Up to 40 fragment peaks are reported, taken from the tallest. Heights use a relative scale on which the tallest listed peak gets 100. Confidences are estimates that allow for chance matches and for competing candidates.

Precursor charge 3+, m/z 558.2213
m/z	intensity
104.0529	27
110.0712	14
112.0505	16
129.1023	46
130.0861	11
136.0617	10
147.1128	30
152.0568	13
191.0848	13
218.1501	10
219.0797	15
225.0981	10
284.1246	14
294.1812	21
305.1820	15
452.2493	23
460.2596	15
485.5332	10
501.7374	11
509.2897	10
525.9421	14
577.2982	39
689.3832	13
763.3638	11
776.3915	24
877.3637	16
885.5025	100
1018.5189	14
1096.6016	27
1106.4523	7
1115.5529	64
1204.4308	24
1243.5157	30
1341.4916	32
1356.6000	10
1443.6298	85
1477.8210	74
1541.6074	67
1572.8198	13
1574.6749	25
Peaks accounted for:
147.1128	y(1)
218.1501	y(2)
305.1820	y(3)
452.2493	y(4)
1204.4308	y(10)
1341.4916	y(11)
485.5332	y(12)^3
1541.6074	y(13)
219.0797	b(2)
129.1023	y(1)-18
130.0861	y(1)-17
1106.4523	y(10)-98
1243.5157	y(11)-98
1356.6000	y(12)-98
1443.6298	y(13)-98
877.3637	b(8)-98
191.0848	a(2)
225.0981	internal-HS
104.0529	M immonium
110.0712	H immonium
Peptide candidates:
1. MSLHSHDS(ph)MDFSAK (confidence 0.70)
2. MSLHS(ph)HDSMDFSAK (confidence 0.30)
Too few site-determining ions to place the modification firmly.

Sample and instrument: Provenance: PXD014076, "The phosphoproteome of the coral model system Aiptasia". Material from Exaiptasia diaphana was analysed. The enzyme used for digestion was trypsin. Where isotope peaks gave a fragment's charge, it was converted to its singly charged m/z.